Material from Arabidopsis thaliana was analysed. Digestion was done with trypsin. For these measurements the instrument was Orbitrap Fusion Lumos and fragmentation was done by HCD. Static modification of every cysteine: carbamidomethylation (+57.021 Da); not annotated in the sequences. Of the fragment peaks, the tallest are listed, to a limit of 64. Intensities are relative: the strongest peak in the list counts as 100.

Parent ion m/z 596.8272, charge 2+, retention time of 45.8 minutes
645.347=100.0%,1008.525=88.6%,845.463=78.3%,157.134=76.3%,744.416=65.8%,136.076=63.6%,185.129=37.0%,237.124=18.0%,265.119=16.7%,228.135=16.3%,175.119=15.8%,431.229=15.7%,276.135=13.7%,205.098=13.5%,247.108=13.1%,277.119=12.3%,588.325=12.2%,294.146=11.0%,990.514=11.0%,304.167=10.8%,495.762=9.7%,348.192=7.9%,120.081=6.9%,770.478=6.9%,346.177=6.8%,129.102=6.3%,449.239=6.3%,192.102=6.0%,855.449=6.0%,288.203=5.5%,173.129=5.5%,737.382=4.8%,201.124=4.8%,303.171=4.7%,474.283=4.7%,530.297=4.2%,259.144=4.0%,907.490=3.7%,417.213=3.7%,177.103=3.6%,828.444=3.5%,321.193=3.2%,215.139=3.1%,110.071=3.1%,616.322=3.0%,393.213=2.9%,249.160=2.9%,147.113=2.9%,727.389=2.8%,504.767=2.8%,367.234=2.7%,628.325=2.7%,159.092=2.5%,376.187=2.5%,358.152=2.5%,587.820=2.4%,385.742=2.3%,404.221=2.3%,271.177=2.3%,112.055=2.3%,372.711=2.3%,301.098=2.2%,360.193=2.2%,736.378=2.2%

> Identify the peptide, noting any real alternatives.
AIYTVGNWIR
Confidence: 99%
Could also be: none

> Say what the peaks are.
136.08 (imm. Y), 157.13 (a2), 159.09 (imm. W), 173.13 (internal TV-CO), 175.12 (y1), 185.13 (b2), 201.12 (internal TV), 237.12 (internal YT-CO), 247.11 (internal YT-H2O), 265.12 (internal YT), 271.18 (y2-NH3), 288.20 (y2), 348.19 (b3), 358.15 (internal GNW), 372.71 (y6^2), 431.23 (b4-H2O), 449.24 (b4), 474.28 (y3), 495.76 (y8-H2O^2), 504.77 (y8^2), 530.30 (b5-H2O), 587.82 (parent-H2O^2), 588.33 (y4), 628.33 (y5-NH3), 645.35 (y5), 727.39 (y6-NH3), 744.42 (y6), 828.44 (y7-NH3), 845.46 (y7), 990.51 (y8-H2O), 1008.53 (y8)

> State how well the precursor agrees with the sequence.
Expected m/z 596.8273; deviation -0.2 ppm.

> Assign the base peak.
m/z 645.347 is assigned as y5, that is, the last 5 residues (GNWIR), charge 1+.